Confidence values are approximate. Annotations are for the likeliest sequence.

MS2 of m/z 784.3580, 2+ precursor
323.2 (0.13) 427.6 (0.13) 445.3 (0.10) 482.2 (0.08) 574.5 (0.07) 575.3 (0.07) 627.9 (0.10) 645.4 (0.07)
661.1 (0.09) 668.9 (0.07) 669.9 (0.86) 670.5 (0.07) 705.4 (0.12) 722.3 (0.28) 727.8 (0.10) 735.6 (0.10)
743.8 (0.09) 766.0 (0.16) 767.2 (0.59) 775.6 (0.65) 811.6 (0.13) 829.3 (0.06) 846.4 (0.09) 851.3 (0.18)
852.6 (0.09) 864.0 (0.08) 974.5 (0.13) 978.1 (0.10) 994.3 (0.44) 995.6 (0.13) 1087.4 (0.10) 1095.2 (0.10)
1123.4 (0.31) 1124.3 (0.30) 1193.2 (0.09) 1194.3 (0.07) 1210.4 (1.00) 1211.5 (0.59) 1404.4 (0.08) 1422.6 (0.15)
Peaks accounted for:
m/z 574.5: b10++
m/z 669.9: y12++
m/z 722.3: y7
m/z 727.8: y13++
m/z 775.6: parent-H2O++
m/z 829.3: b7-NH3
m/z 851.3: y8
m/z 994.3: y9
m/z 1123.4: y10
m/z 1210.4: y11
m/z 1211.5: y11 M+1
m/z 1404.4: b13-NH3
Best hit: NDKSEE[Methyl]EQSSSSVK (likely, 80%); else NDKSEEE[Methyl]QSSSSVK (unlikely, 5%)
From protein: Heterogeneous nuclear ribonucleoproteins C1/C2 (HNRNPC, P07910)
Position in protein: 230-243
Protein's organism: Homo sapiens
Precursor neutral mass: 1566.701 Da

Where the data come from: Organism of origin: Homo sapiens. The study asks how the paralogous pseudokinases NRBP1 and NRBP2 regulate LINE1 retrotransposition. Endogenous NRBP1/2 was immunoprecipitated from MCF-7 cells with an antibody recognising both proteins and compared with a normal rabbit IgG control, in three replicates, to define the interactome. Proteins were proteolysed with trypsin. Fragment m/z values are accurate only to about 0.5.